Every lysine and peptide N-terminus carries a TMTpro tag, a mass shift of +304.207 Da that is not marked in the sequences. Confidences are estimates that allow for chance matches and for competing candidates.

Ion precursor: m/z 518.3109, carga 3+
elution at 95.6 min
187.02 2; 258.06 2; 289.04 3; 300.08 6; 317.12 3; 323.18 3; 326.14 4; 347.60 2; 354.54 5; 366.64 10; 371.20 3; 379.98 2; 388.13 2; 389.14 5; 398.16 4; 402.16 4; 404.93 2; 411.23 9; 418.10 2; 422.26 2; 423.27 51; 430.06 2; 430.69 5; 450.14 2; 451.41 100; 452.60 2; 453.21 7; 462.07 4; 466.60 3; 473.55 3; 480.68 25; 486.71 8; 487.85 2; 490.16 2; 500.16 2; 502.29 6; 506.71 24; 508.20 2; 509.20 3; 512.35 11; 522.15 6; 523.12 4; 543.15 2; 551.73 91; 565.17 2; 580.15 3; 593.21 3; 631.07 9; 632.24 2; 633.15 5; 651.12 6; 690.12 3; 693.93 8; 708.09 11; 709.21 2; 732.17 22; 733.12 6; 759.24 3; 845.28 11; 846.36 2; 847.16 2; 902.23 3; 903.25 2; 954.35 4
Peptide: ADLQLGEAK
Estimated confidence: 99%
Modifications: only the fixed ones
Elemental formula: C56[13C]14H119N13[15N]4O21
Calculated mass: 1551.9118 Da
Mass error: -0.6 ppm
Share of listed intensity explained: 64%
Backbone bonds with an ion: 5 of 8
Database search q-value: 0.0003
Neutral mass: 1551.911 Da
Assignments: 354.54: y4^2+, 366.64: b4^2+, 411.23: y5^2+, 423.27: b5^2+, 451.41: b6^2+ or y1, 512.35: prec-H2O^3+, 522.15: y2, 551.73: b8^2+, 633.15: y3-H2O, 651.12: y3, 708.09: y4, 709.21: y4 M+1, 732.17: b4, 733.12: b4 M+1, 845.28: b5, 846.36: b5 M+1, 902.23: b6, 903.25: b6 M+1

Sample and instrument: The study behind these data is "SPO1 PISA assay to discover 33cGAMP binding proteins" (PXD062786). Sample origin: Bacillus phage SPO1. The sample: material: phage-infected cell lysate; extract: soluble protein after heat treatment (PISA); multiplexed conditions: buffer control, 3′3′-cGAMP 200 µM, 3′3′-cGG 200 µM; heat gradient 48–58 °C. Cleavage enzyme: trypsin. MS instrument: Orbitrap Eclipse | fragmentation: CID. Fragments were measured at unit resolution, so match them within 0.5 m/z.